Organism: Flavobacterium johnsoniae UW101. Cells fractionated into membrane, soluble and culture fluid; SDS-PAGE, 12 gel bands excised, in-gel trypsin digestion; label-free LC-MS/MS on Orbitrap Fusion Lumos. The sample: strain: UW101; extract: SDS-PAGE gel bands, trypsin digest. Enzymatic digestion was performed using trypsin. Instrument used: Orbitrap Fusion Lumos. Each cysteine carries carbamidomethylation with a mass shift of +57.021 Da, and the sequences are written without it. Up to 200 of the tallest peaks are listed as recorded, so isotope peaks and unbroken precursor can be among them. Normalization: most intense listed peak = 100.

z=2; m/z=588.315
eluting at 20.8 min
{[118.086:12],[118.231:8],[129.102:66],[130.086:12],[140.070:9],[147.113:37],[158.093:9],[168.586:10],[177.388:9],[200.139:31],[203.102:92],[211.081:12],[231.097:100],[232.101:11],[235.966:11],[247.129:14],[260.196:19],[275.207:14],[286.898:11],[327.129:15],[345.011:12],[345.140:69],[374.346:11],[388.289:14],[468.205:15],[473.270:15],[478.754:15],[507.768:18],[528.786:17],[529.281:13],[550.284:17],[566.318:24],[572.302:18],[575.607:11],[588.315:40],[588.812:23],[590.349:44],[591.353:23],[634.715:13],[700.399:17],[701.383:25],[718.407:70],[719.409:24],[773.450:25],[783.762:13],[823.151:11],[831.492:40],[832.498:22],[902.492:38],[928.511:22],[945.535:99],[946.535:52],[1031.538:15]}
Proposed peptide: TENIQSDKIK
Confidence in the match: very strong
Theoretical neutral mass: 1174.6194 Da
Share of listed intensity explained: 71%
Bonds covered: 7 of 9
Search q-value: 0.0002
From protein: Peptidoglycan peptidase (Fjoh_3515, A5FE39)
Location: 38-47
Taxon: Flavobacterium johnsoniae
Residues the ladder does not order: T1-E2, S6-D7
Peaks accounted for:
* 231.097 = b2
* 945.535 = y8
* 203.102 = a2
* 718.407 = y6
* 345.140 = b3
* 129.102 = y1-H2O
* 946.535 = y8 13C
* 590.349 = y5
* 831.492 = y7
* 588.315 = precursor²⁺
* 147.113 = y1
* 701.383 = y6-NH3
* 719.409 = y6 13C
* 588.812 = precursor²⁺ 13C
* 591.353 = y5 13C
* 832.498 = y7 13C
* 928.511 = y8-NH3
* 260.196 = y2
* 700.399 = y6-H2O
* 528.786 = y9-H2O²⁺
* 473.270 = y8²⁺
* 327.129 = b3-H2O
* 388.289 = y3
* 529.281 = y9-NH3²⁺
* 130.086 = y1-NH3
* 232.101 = b2 13C